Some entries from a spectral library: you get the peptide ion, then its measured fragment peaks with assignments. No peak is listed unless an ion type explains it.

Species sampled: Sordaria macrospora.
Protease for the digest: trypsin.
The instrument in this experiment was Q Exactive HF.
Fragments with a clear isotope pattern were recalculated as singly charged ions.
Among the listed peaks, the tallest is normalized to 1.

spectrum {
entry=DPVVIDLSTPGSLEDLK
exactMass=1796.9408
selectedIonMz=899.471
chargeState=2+
129.103	0.05 <y1-H2O+>
130.086	0.05 <y1-NH3+>
147.113	0.04 <y1+>
169.133	0.14 <internal PV-CO>
185.092	0.08 <a2+>
197.129	0.18 <internal PV>
201.124	0.04 <internal LS>
213.087	0.22 <b2+>
260.196	0.06 <y2+>
294.147	0.04 <b3-H2O+>
296.198	0.06 <internal PVV>
312.156	1.00 <b3+>
328.186	0.05 <internal VID>
411.223	0.43 <b4+>
524.309	0.05 <b5+>
599.268	0.05 <internal PGSLED>
639.331	0.05 <b6+>
858.458	0.38 <y8+>
1046.531	0.07 <y10+>
1274.640	0.04 <y12+>
1387.721	0.07 <y13+>
}
P(correct): 90%